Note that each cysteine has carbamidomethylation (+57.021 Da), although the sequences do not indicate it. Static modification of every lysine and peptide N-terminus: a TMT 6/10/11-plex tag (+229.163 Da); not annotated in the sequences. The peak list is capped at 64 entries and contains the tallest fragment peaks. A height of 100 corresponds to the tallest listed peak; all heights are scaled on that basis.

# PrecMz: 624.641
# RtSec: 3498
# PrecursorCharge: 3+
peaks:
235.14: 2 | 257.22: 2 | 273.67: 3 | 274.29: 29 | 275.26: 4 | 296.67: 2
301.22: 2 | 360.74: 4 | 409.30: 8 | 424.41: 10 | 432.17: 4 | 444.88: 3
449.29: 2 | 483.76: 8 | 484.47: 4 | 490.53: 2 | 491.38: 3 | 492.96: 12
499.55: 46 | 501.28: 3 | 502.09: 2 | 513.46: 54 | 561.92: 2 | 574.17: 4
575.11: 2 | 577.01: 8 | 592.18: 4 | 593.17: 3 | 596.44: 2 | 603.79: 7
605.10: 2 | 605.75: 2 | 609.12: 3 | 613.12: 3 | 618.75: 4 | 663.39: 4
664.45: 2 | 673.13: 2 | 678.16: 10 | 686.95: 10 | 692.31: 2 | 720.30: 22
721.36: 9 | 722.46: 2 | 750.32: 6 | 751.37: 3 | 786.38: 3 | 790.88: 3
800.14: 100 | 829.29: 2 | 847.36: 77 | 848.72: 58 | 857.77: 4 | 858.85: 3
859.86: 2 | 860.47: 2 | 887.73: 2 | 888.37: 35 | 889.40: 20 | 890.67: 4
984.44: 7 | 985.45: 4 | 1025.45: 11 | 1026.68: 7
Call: AMCQPAHPSYPEVR [0.99]
Modifications: only the fixed ones
Elemental formula: C78[13C]4H127N22[15N]O23S2
Bonds covered: 10 of 13
Protein's organism: Paratrimastix pyriformis
Order not shown by the fragments: P5-A6, P11-E12, V13-R14
Identified fragments:
274.29  y2
301.22  b1
424.41  y7^2
432.17  b2
492.96  y8^2
513.46  b7^2
577.01  y10^2
592.18  b3
663.39  y5
664.45  y5 iso1
678.16  b10-H2O^2 or b10-NH3^2
686.95  b10^2
720.30  b4
721.36  b4 iso1
750.32  y6
751.37  y6 iso1
786.38  y13^2
800.14  b12^2
847.36  y7
888.37  b6
889.40  b6 iso1
984.44  y8
985.45  y8 iso1
1025.45  b7

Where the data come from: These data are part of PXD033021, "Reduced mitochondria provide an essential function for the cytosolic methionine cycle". Species of origin: Paratrimastix pyriformis. Conditions of this sample: material: cells; tmt channels: differential centrifugation subcellular fractions (LOPIT). Digestion: trypsin. MS2 spectra: CID, acquired on Orbitrap Fusion. The fragment scans are low resolution (about ±0.5 m/z).